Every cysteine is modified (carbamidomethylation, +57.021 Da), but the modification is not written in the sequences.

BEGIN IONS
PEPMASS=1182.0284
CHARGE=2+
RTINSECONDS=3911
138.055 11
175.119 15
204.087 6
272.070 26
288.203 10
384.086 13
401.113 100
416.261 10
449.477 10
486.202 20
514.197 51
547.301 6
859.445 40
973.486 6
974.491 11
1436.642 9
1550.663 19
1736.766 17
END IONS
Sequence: CQ[Ammonia-loss]EILSVDCSTNNPSQMQLR
ID confidence: 75%
Assignments:
y1: 175.119
y2: 288.203
y3: 416.261
y4: 547.301
y7: 859.445
y8: 973.486
y13: 1550.663
y15: 1736.766
b2: 272.070
b3: 401.113
b4: 514.197
b3-17: 384.086
a4: 486.202

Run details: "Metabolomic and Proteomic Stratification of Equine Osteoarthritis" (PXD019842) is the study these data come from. Sample from Equus caballus. Conditions of this sample: material: synovial fluid; extract: ProteoMiner depleted. The peptides come from proteins digested with trypsin. Measurements were performed with Q Exactive as the instrument.